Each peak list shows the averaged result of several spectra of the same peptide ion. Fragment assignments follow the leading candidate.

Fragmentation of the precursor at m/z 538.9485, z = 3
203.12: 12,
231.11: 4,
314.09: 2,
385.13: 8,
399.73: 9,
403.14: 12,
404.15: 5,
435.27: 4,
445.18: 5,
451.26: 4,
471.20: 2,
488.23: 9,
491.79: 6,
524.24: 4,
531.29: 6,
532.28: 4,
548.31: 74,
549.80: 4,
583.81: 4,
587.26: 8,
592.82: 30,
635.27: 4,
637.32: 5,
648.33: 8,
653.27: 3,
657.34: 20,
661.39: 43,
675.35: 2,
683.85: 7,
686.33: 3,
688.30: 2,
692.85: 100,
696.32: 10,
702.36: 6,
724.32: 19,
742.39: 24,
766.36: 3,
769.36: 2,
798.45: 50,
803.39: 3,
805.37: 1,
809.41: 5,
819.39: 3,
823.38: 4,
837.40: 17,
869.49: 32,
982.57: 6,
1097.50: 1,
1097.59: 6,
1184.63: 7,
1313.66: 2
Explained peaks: 451.26 y3, 548.31 y4, 661.39 y5, 798.45 y6, 399.73 y6²⁺, 869.49 y7, 982.57 y8, 491.79 y8²⁺, 1097.59 y9, 1184.63 y10, 592.82 y10²⁺, 1313.66 y11, 657.34 y11²⁺, 692.85 y12²⁺, 742.39 y13²⁺, 231.11 b2, 531.29 y4-NH3, 583.81 y10-H2O²⁺, 648.33 y11-H2O²⁺, 683.85 y12-H2O²⁺, 203.12 a2, 403.14 internal AESD, 435.27 internal LAHL, 445.18 internal ESDL, 404.15 internal AESD+i, 532.28 y4-NH3+i
Call: MVAESDLAHLPYLR (99%)
Mods: none | Monoisotopic mass: 1613.8236 Da | Matched intensity: 79% | Cleavages seen: 11 of 13

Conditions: Organism of origin: Zea mays. Fragmentation | CID.